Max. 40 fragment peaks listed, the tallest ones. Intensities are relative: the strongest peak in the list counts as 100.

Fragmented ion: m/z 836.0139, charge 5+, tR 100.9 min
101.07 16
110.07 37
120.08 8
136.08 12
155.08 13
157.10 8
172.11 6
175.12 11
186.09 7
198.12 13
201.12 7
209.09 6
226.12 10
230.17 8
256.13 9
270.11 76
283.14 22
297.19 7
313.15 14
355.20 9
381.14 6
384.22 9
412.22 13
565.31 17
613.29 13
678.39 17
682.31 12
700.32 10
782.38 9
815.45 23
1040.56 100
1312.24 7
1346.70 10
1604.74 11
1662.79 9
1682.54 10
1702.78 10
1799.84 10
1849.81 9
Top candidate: SPAGVNSSVQPGDLPGQYQEQGRPSVFESHPQHLYGVAR
Certainty: 90%
Next best: nothing close
Chemical formula: C182H275N55O59 | Theoretical neutral mass: 4175.0209 Da | From protein: LIM zinc-binding domain-containing protein (MGAL_10B005440, A0A8B6GV25) | Position in protein: 507-545 | Taxon: Mytilus galloprovincialis | Measured neutral mass: 4175.033 Da | Order not shown by the fragments: S1-A3, N6-S7, V9-H30, P31-Q32, Y35-A38
Peak labels:
y1 175.12
y5 565.31
y6 678.39
y7 815.45
y9 1040.56
b3 256.13
b4 313.15
b5 412.22
b7 613.29
b8 700.32
b8-H2O 682.31
a2 157.10
a5 384.22
internal-PG 155.08
internal-GQ 186.09
internal-QP-CO 198.12
internal-QP 226.12
internal-PGD 270.11
internal-QPG 283.14
imm Q 101.07
imm H 110.07
imm F 120.08
imm Y 136.08

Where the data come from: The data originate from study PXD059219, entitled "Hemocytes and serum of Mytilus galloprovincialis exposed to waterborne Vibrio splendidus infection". The sample material stems from Mytilus galloprovincialis. Recorded for this sample: run type: fraction series; material: hemocytes; tmt mix: 5 control and 5 Vibrio splendidus infected pools; fraction: high pH fraction 3. The peptides result from digestion with trypsin. The mass spectrometer was LTQ Orbitrap Elite.